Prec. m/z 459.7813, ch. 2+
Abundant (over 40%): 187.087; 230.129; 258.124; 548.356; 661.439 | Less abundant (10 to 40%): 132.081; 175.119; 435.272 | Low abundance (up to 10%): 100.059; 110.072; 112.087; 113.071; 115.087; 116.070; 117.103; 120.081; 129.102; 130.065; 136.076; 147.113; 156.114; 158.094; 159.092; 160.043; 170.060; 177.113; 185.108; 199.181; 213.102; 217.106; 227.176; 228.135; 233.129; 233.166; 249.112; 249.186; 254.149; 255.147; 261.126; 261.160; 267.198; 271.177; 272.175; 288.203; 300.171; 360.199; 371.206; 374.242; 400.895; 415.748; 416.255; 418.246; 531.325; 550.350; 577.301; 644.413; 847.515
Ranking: {"AWLLFLR": "99%"}
Error: -0.7 ppm | Bond coverage: 6 of 6 | Protein match: Platelet glycoprotein Ib alpha chain (GP1BA, P07359) | Residues: 593-599 | Organism: Homo sapiens | Measured neutral mass: 917.548 Da | Residues whose order the peaks leave open: none
Marked peaks: 112.09 = imm. R-NH3, 120.08 = imm. F, 158.09 = y1-NH3, 159.09 = imm. W, 175.12 = y1, 199.18 = internal-LL-CO, 227.18 = internal-LL, 230.13 = a2, 233.17 = internal-LF-CO, 258.12 = b2, 261.16 = internal-LF, 271.18 = y2-NH3, 272.18 = internal-WL-CO, 288.20 = y2, 300.17 = internal-WL, 371.21 = b3, 374.24 = internal-LLF, 415.75 = y6-NH3++, 418.25 = y3-NH3, 435.27 = y3, 531.33 = y4-NH3, 548.36 = y4, 644.41 = y5-NH3, 661.44 = y5, 847.52 = y6

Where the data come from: The material is from Homo sapiens. Experimental condition: material: HDL from plasma; clinical group: hemodialysis, non-diabetic. Digestion: trypsin. Instrument for these spectra: Q Exactive.